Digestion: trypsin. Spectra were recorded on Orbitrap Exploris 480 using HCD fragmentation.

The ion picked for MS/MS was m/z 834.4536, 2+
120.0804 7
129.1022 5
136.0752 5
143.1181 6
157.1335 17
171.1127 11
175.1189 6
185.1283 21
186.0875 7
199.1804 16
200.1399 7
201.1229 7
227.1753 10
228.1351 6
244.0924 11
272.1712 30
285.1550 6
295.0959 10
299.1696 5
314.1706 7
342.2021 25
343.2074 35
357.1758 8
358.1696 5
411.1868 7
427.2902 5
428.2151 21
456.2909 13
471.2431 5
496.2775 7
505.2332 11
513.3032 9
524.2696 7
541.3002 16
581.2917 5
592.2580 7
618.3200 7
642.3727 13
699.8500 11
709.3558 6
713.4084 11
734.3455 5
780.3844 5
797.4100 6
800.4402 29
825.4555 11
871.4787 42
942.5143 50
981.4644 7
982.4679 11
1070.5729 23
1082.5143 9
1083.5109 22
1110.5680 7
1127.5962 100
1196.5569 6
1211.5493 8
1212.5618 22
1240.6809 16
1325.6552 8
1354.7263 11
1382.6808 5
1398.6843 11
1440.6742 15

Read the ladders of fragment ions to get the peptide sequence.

The precursor, m/z 834.4536 with charge state 2+, has neutral mass 1666.893 Da.

y series read C-terminus first; origin at water plus a proton (19.018):
y1 175.1189: +156.1011 = R
y2 272.1712: +97.0523 = P
y3 343.2074: +71.0362 = A
y4 456.2909: +113.0835 = L/I
y5 642.3727: +186.0818 = W
y6 713.4084: +71.0357 = A
y7 800.4402: +87.0318 = S
y8 871.4787: +71.0385 = A
y9 942.5143: +71.0356 = A
y10 1070.5729: +128.0586 = Q
y11 1127.5962: +57.0233 = G
y12 1240.6809: +113.0847 = L/I
y13 1354.7263: +114.0454 = N
Gap from the last y ion to MH+: 313.17 = an unresolved gap

For the b series, read from the N-terminus and start from a proton (1.007):
b2 185.1283: +184.1210 = a gap that may be A + L/I (this step gives no order)
b3 314.1706: +129.0423 = E
b4 428.2151: +114.0445 = N
b5 541.3002: +113.0851 = L/I
b(n) 797.4100: +256.1098 = maybe Q + Q

These steps get as far as [184.1210 Da]ENLGQAASAWLAPR, leaving the gaps open. Read L as L or I.

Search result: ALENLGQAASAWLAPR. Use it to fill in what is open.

184.1210: AL, 184.121 by calculation
Its calculated mass is 1666.879 Da, and the precursor gives 1666.893.

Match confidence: 0.90
Assigned peaks:
143.12	int. LG-CO
157.13	a2
171.11	int. LG
175.12	y1
185.13	b2
186.09	int. GQ
200.14	int. NL-CO
228.14	int. NL
244.09	int. EN
272.17	y2
285.16	int. NLG
299.17	int. LGQ
314.17	b3
343.21	y3
357.18	int. LEN
358.17	int. QAAS
411.19	b4-NH3
428.22	b4
456.29	y4
513.30	a5
524.27	b5-NH3
541.30	b5
581.29	b6-NH3
642.37	y5
709.36	b7-NH3
713.41	y6
780.38	b8-NH3
797.41	b8
800.44	y7
871.48	y8
942.51	y9
1070.57	y10
1110.57	y11-NH3
1127.60	y11
1240.68	y12
1354.73	y13
Apparently also in the isolation window: LLDIETFTDGEGISR (2+, m/z 833.42): b2 227.18, b3 342.20, y6 618.32, y9 981.46, y10 1082.51, y11 1211.55